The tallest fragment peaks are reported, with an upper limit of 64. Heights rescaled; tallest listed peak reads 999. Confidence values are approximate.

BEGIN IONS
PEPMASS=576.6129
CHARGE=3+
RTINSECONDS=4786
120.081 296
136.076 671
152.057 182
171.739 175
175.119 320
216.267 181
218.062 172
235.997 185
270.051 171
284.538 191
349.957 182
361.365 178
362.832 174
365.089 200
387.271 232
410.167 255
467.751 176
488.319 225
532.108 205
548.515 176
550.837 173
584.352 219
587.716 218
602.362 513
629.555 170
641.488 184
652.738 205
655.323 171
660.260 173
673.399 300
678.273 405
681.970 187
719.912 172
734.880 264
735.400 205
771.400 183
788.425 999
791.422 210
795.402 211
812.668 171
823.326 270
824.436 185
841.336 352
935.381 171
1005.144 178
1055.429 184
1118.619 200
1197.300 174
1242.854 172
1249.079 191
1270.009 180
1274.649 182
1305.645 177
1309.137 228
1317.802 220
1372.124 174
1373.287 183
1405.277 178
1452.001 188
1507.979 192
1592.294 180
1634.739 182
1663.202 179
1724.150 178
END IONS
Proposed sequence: SPNDTYYVDANTVLR
Certainty: very high
Close rivals: nothing close
Mods: none
Elemental formula: C75H114N20O27
Error: +0.4 ppm
Intensity explained: 35%
Cleavages seen: 8 of 14
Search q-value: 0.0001
Protein's organism: Chlamydomonas reinhardtii
Identified fragments:
y_1+ +R 175.119
y_3+ +VL 387.271
y_4+ +T 488.319
y_5+ +N 602.362
y_6+ +A 673.399
y_7+ +D 788.425
b_6+ 678.273
b_7+ +Y 841.336
b_9+ +VD 1055.429
y_5-H2O+ 584.352
y_7-NH3+ 771.400
b_6-H2O+ 660.260
b_7-H2O+ 823.326
Y immonium 136.076

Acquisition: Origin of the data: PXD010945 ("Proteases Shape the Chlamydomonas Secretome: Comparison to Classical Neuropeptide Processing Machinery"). This one is from Chlamydomonas reinhardtii. The sample: material: soluble secretome of mating gametes; extract: SDS-PAGE gel slice, tryptic digest. Protein digestion was performed with trypsin. Note that the instrument was Orbitrap Fusion.